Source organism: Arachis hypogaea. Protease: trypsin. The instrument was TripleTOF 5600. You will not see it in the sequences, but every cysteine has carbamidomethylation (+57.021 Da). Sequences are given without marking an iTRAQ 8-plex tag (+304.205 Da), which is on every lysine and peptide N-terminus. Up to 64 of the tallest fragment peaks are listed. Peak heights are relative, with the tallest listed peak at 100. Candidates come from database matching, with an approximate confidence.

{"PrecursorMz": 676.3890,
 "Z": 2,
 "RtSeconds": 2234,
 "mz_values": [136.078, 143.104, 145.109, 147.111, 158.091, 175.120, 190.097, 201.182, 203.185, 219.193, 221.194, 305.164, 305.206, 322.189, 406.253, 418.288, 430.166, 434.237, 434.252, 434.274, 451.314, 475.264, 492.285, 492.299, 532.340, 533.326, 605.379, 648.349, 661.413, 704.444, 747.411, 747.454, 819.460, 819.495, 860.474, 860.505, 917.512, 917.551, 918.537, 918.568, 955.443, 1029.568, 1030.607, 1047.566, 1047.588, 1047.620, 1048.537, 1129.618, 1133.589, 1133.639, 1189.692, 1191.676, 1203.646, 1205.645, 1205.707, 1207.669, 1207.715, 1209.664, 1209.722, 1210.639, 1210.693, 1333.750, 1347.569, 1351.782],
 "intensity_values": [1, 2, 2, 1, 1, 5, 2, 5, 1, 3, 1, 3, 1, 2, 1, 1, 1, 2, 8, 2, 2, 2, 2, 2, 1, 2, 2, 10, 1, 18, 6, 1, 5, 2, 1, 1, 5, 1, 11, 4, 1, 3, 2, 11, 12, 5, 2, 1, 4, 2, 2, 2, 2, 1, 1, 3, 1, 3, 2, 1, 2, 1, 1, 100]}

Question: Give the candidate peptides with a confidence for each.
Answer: {"EVDVIGIFR": "99%"}

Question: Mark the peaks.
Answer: 158.09 = y1-NH3+, 175.12 = y1+, 305.16 = y2-NH3+, 322.19 = y2+, 406.25 = a1+, 434.25 = b1+, 475.26 = y4-NH3+, 492.30 = y4+, 533.33 = b2+, 605.38 = y5+, 648.35 = b3+, 704.44 = y6+, 747.41 = b4+, 819.46 = y7+, 860.51 = b5+, 917.51 = b6+, 918.54 = y8+, 1030.61 = b7+, 1351.78 = p+

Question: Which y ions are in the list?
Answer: y1, y2, y4, y5, y6, y7 and y8.

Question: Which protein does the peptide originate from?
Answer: Enoyl reductase (ER) domain-containing protein (Ahy_A05g022071, A0A445CZL0), residues 303 to 311; number of other genes with the same peptide: 1.

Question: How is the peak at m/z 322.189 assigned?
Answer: The signal at m/z 322.189 corresponds to y2+, namely the last 2 residues (FR), charge 1+.

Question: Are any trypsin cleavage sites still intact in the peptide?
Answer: Missed cleavages: none.